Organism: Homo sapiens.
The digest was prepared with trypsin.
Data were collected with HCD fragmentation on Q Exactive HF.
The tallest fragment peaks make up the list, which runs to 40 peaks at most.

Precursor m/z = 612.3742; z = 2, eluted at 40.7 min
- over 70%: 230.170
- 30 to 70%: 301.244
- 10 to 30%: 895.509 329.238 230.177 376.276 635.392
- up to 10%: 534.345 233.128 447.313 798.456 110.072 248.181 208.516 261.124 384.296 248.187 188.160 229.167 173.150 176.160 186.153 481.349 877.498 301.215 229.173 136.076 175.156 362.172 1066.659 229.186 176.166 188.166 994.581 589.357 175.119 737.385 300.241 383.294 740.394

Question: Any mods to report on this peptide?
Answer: Yep: a TMT 6/10/11-plex tag on the N-terminus and a TMT 6/10/11-plex tag on K7.

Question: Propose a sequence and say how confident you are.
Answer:
* [+229.1629]-VPYTSAK[+229.1629] (prob. 0.99)

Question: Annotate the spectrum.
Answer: y1+ = 376.276, y2+ = 447.313, y3+ = 534.345, y4+ = 635.392, y5+ = 798.456, y6+ = 895.509, b1+ = 329.238, b3+ = 589.357, y6-H2O+ = 877.498, a1+ = 301.244, int. PY-CO = 233.128, int. PY = 261.124, int. PYT = 362.172, immonium Y = 136.076, whole tag = 230.170